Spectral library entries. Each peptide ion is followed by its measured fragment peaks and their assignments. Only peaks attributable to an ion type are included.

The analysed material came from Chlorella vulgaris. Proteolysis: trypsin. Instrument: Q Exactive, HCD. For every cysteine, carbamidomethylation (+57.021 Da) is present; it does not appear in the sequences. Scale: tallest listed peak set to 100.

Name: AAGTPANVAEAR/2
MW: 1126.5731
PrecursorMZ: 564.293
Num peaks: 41
115.087 19 a2
131.081 14 GT-CO internal
141.102 8 PA-CO internal
143.081 29 b2
158.092 2 y1-NH3
159.076 12 GT internal
169.097 9 PA internal
171.113 3 VA internal
172.108 9 a3
175.119 8 y1
181.097 2 TP-H2O internal
199.108 3 TP internal
200.103 22 b3
212.102 6 AGT-H2O internal
229.129 2 y2-NH3
230.113 4 AGT internal
238.119 3 GTP-H2O internal
246.156 18 y2
256.128 9 GTP internal
273.155 5 a4
283.140 16 b4-H2O
301.150 9 b4
375.196 3 y3
382.209 5 PANV internal
405.711 2 y8-NH3(2+)
414.222 22 y8(2+)
446.235 15 y4
453.245 2 PANVA internal
455.741 3 y9-H2O(2+)
484.252 7 y10-H2O(2+)
519.772 2 y11-H2O(2+)
545.303 8 y5
582.289 2 PANVAE internal
642.323 2 y6-NH3
659.347 21 y6
730.386 18 y7
809.426 2 y8-H2O
810.405 3 y8-NH3
827.436 100 y8
967.495 3 y10-H2O
985.502 10 y10
Match confidence: confident